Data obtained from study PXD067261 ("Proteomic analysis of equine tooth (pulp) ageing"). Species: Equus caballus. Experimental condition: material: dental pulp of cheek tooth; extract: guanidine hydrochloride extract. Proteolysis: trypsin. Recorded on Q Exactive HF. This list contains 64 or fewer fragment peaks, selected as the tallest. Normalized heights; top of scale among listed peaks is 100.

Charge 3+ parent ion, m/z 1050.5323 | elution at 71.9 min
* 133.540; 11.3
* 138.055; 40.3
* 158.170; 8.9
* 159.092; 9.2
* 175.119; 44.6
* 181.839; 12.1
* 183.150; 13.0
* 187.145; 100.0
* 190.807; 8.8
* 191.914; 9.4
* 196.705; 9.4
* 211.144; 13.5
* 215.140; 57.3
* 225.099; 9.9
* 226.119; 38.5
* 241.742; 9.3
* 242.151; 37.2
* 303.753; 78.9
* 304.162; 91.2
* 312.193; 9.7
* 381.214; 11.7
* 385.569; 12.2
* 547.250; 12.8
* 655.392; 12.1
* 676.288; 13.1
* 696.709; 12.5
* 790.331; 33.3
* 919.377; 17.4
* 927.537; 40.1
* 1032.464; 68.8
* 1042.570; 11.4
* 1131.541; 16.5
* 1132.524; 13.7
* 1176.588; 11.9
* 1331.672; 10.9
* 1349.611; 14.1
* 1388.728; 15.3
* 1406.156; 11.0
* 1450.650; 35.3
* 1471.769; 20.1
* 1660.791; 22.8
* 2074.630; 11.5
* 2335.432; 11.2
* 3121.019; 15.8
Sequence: TILQMSLDHHIVTPLTSMVIENEAGDER [99%]
Modifications: none
Monoisotopic mass: 3148.5533 Da
Precursor error: +6.9 ppm
Intensity explained: 61%
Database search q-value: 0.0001
Protein's organism: Equus caballus
Observed mass: 3148.575 Da
Residues whose order the peaks leave open: T1-I2, L3-H10, I11-V12, P14-L15, S17-M18, A24-D26
Identified fragments: a2 = 187.15, y2 = 304.16, y9 = 1032.46, b2 = 215.14, y1 = 175.12, int(LQ) = 242.15, y13 = 1450.65, y7 = 790.33, y15 = 1660.79, b13-H2O = 1471.77, y8 = 919.38, y10 = 1131.54, b12 = 1388.73, y12 = 1349.61, int(PL) = 211.14, y6 = 676.29, int(PL-CO) = 183.15, y5 = 547.25, b10 = 1176.59, int(TPL) = 312.19